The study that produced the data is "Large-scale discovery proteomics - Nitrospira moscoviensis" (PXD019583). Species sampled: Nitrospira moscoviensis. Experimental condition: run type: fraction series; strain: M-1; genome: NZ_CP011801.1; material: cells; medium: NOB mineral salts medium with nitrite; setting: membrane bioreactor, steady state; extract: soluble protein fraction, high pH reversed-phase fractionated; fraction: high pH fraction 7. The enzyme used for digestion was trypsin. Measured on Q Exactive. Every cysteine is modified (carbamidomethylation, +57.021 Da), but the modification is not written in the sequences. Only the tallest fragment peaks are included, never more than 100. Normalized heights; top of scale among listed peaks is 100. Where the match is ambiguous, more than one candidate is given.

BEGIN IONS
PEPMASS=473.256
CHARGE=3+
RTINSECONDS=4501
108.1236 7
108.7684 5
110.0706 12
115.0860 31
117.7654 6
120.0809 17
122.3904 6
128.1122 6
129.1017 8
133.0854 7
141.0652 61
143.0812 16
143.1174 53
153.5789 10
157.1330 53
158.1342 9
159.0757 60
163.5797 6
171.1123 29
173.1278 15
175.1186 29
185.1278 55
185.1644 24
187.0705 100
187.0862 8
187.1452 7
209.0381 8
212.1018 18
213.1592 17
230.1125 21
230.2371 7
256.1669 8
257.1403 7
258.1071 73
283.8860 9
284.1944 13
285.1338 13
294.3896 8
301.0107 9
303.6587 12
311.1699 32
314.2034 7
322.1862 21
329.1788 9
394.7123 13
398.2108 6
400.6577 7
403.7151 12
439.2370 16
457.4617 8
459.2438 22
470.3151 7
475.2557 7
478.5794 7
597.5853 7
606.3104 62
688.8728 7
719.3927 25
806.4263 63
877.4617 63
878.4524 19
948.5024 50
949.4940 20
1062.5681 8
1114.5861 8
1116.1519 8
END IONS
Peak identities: y1 +R at 175.1186 | y2 +F at 322.1862 | y3 +H at 459.2438 | y4 +F at 606.3104 | y4²⁺ at 303.6587 | y5 +I at 719.3927 | y6 +S at 806.4263 | y6²⁺ at 403.7151 | y7 +A at 877.4617 | y7²⁺ at 439.2370 | y8 +A at 948.5024 | b2 +AD at 187.0705 | b3 +A at 258.1071 | y6-H2O²⁺ at 394.7123 | a2 at 159.0757 | a3 at 230.1125 | internal AA-CO at 115.0860 | internal AA at 143.0812 | internal AV-CO at 143.1174 | internal LA-CO at 157.1330 | internal AV at 171.1123 | internal LA at 185.1278 | internal VL-CO at 185.1644 | internal VL at 213.1592 | internal FH-CO at 257.1403 | internal AVL at 284.1944 | internal FH at 285.1338 | Imm-H at 110.0706 | Imm-F at 120.0809 | internal LA-CO iso1 at 158.1342
Match: ADAVLAASIFHFR (almost certain)
PTMs: none
Chemical formula: C66H100N18O17
Monoisotopic mass: 1416.7514 Da
Protein's organism: Nitrospira moscoviensis
Order not fixed by the main ion series: A1-D2, V4-L5